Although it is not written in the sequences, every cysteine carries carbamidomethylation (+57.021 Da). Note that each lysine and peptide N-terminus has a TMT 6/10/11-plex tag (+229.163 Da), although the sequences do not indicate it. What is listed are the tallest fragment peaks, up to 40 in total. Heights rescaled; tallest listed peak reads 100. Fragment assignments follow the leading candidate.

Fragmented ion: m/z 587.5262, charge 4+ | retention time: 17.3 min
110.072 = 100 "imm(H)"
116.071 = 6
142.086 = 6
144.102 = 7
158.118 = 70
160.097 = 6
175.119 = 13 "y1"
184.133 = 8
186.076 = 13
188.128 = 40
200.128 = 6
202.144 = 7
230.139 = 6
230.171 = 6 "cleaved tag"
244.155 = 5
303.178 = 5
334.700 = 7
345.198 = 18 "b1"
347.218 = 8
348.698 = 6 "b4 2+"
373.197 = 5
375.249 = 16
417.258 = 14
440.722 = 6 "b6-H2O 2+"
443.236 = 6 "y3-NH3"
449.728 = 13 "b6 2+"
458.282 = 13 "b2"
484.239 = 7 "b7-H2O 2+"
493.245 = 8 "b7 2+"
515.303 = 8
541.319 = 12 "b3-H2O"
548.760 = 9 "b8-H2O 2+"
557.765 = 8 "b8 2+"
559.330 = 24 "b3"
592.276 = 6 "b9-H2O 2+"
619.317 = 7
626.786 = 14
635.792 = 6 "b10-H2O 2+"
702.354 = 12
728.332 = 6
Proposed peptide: DLTHSDSESSLHM[+15.9949]SDRQ[+0.9840]R
Est. probability: 45%
Other possibilities: DLTHSDSESSLHM[+15.9949]SDR[+0.9840]QR 40%
The peaks do not settle the modification site.
Protein: Stromal interaction molecule 1 (Stim1, P70302)
Protein positions: 515-532
Measured neutral mass: 2346.076 Da

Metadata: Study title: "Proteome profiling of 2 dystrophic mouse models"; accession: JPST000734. The sample material stems from Mus musculus. Proteolysis was carried out with trypsin. Recorded with HCD fragmentation (instrument: Q Exactive).